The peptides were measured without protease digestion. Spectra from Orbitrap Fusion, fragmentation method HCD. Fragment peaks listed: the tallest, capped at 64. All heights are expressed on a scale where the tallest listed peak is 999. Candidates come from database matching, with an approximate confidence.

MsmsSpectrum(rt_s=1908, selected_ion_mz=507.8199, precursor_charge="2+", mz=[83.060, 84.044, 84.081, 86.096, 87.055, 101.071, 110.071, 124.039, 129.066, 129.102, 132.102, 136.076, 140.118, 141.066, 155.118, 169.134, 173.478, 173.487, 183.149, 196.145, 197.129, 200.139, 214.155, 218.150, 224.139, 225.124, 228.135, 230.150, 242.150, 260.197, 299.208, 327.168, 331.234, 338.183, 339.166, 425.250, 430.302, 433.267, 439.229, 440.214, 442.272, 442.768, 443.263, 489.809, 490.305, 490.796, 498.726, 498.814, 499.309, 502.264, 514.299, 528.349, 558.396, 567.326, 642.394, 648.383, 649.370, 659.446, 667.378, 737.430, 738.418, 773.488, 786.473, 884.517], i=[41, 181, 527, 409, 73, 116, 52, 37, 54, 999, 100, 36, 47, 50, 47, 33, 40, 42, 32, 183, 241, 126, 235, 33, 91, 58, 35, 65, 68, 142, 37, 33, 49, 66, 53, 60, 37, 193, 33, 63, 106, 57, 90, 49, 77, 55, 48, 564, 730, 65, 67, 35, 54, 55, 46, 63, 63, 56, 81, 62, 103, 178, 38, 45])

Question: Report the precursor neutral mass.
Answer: 1013.625 Da, where the mass equals 2 times (m/z − 1.00728).

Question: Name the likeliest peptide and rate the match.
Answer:
1) QLNTKVAKL - very high

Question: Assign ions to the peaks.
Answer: immonium Q-NH3 at 84.04, immonium K-NH3 at 84.08, immonium L/I at 86.10, immonium N at 87.06, a_1+ at 101.07, y_1+ at 132.10, AK internal at 200.14, a_2+ at 214.16, b_2-H2O+ at 224.14, b_2-NH3+ at 225.12, LN internal at 228.14, TK internal at 230.15, b_2+ at 242.15, y_2+ at 260.20, KVA internal at 299.21, y_3+ at 331.23, b_3-H2O+ at 338.18, b_3-NH3+ at 339.17, y_4+ at 430.30, b_8-H2O++ at 433.27, b_4-H2O+ at 439.23, b_4-NH3+ at 440.21, b_8++ at 442.27, NTKV internal at 443.26, prec-H2O++ at 498.81, prec-NH3++ at 499.31, y_5+ at 558.40, b_5-H2O+ at 567.33, y_6+ at 659.45, b_6-NH3+ at 667.38, b_7-H2O+ at 737.43, b_7-NH3+ at 738.42, y_7+ at 773.49

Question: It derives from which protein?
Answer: BRCA1-associated protein (BRAP, Q7Z569), residues 475 to 483.

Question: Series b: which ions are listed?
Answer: b2 and b8.